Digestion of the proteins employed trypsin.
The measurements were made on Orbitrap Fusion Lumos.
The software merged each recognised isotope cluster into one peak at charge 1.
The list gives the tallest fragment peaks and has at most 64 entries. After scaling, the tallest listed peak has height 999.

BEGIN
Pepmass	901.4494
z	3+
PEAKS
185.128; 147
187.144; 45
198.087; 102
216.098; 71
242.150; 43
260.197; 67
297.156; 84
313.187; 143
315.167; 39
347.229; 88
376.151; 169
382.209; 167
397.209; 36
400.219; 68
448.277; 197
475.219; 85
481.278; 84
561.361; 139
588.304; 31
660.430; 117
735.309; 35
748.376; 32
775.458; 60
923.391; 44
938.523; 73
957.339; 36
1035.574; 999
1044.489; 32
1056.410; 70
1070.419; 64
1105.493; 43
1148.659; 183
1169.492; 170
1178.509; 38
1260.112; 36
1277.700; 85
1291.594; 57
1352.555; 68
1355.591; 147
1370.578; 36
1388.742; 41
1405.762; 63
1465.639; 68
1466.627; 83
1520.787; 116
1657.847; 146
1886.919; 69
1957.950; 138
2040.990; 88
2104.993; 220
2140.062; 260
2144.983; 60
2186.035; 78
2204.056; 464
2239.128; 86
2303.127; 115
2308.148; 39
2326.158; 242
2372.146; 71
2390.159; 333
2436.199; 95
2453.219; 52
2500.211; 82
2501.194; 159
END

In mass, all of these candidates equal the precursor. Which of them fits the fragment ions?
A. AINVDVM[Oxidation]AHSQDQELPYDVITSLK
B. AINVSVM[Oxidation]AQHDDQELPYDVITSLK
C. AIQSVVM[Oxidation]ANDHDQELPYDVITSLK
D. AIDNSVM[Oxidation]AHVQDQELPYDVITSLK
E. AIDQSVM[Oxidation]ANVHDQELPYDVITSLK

Answer C: AIQSVVM[Oxidation]ANDHDQELPYDVITSLK.

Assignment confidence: very strong
Fragment annotation: b2 = 185.128 | internal-QS-H2O = 198.087 | internal-QS = 216.098 | internal-IQ = 242.150 | y2 = 260.197 | internal-QSV-H2O = 297.156 | b3 = 313.187 | internal-QSV = 315.167 | y3 = 347.229 | internal-PYD = 376.151 | b4-H2O = 382.209 | b4 = 400.219 | y4 = 448.277 | internal-PYDV = 475.219 | b5-H2O = 481.278 | y5 = 561.361 | internal-PYDVI = 588.304 | y6 = 660.430 | y7 = 775.458 | y8 = 938.523 | y9 = 1035.574 | y18-NH3^2+ = 1044.489 | y10 = 1148.659 | y11 = 1277.700 | y12-NH3 = 1388.742 | y12 = 1405.762 | y13 = 1520.787 | y14 = 1657.847 | y16 = 1886.919 | y17 = 1957.950 | y18-CH4SO = 2040.990 | y18 = 2104.993 | y19-CH4SO = 2140.062 | y19-H2O = 2186.035 | y19 = 2204.056 | y20-CH4SO = 2239.128 | y20 = 2303.127 | y21-CH4SO = 2326.158 | y21-H2O = 2372.146 | y21 = 2390.159 | y22-H2O = 2500.211 | y22-NH3 = 2501.194